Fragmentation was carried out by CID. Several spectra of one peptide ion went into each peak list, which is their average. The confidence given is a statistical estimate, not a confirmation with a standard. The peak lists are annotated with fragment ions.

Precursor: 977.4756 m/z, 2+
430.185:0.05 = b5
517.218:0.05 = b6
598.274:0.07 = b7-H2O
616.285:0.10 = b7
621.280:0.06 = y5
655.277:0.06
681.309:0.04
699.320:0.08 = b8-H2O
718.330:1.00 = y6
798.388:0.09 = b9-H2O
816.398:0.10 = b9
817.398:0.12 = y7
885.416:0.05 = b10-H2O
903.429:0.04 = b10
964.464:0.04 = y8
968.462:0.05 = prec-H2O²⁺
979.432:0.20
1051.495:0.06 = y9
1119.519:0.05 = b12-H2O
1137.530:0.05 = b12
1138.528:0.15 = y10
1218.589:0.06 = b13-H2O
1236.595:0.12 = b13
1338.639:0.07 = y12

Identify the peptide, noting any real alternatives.
VSAGDSVTVSSFVPPDDFK, probability 0.99

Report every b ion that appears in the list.
b5, b6, b7, b9, b10, b12 and b13.

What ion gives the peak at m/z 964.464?
The peak at m/z 964.464 is the ion y8, which here means the last 8 residues (FVPPDDFK), charge 1+.

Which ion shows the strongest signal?
Assignment for m/z 718.330: y6, i.e. the last 6 residues (PPDDFK), charge 1+.